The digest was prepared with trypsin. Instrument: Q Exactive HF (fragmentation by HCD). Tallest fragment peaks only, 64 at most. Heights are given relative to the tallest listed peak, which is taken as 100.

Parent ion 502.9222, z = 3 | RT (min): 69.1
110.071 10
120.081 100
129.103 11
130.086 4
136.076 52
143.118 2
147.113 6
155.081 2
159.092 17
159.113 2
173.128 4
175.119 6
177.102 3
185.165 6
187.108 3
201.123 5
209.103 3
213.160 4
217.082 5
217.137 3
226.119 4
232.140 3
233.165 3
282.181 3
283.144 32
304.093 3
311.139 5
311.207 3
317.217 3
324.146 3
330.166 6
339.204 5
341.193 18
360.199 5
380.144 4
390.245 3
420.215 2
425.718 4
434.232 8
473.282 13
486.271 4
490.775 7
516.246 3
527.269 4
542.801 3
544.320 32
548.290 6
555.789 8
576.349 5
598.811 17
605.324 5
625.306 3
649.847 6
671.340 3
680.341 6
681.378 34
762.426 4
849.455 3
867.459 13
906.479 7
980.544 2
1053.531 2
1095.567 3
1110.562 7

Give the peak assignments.
H immonium: 110.071
F immonium: 120.081
Y immonium: 136.076
W immonium: 159.092
y1: 175.119
internal HA: 209.103
internal TD: 217.082
y2: 232.140
a2: 283.144
b2: 311.139
internal WH: 324.146
internal TDL: 330.166
y6 2+: 341.193
y3: 360.199
internal YTD: 380.144
y7-NH3 2+: 425.718
y7 2+: 434.232
y4: 473.282
y8 2+: 490.775
internal TDLW: 516.246
y5: 544.320
y9 2+: 548.290
y10 2+: 598.811
y11-H2O 2+: 671.340
y11 2+: 680.341
y6: 681.378
y7: 867.459
y8: 980.544
y9: 1095.567

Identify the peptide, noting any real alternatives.
* FYTDLWHALQGR (very high, 99%)
Probably co-isolated: VSLVGFGSWSVSKR/3 at m/z 503.61, with b2 187.108, y3 390.245, y5 576.349, y6 762.426, y7 849.455, y8 906.479, y10 1110.562